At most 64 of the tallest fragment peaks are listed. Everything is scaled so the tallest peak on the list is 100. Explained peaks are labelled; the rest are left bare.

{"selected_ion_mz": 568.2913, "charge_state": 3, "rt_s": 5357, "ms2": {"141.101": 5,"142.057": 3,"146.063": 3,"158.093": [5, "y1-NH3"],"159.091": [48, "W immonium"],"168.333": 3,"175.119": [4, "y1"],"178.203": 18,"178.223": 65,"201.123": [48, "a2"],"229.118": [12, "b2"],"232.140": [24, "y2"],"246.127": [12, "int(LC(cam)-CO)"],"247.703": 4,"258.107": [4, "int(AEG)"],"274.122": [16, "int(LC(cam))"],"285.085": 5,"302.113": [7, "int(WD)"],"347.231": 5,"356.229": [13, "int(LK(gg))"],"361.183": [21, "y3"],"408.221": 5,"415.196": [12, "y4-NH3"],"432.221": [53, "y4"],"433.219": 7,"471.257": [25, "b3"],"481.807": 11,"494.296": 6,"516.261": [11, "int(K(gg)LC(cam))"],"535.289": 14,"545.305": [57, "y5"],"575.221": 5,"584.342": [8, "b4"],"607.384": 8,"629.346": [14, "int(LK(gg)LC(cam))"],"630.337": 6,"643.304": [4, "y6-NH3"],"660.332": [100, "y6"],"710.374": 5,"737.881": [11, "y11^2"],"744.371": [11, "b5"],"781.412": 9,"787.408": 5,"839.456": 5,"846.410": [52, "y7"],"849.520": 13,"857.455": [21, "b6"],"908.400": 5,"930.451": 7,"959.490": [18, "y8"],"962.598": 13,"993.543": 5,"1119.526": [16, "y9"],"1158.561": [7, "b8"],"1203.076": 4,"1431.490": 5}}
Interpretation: DLK(gg)LC(cam)LWDLAEGR
Confidence: almost certain
Mods: a diglycine remnant of ubiquitin on K3 and carbamidomethylation on C5; Chemical formula: C74H119N21O23S; Error: +0.7 ppm; Matched intensity: 72%; Bonds covered: 11 of 12; Protein: Guanine nucleotide-binding protein subunit beta-like protein 1 (GNB1L, Q9BYB4); Location: 89-101; Order not fixed by the main ion series: D1-L2

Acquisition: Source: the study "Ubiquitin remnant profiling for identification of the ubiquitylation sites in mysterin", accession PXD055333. Species sampled: Homo sapiens. Sample conditions: strain: HEK293T; material: cells; genotype: mysterin RING finger mutant (H4014N) overexpression; extract: K-ε-GG ubiquitin remnant peptide enrichment. Enzyme: trypsin. Spectra from Orbitrap Fusion Lumos, fragmentation method HCD.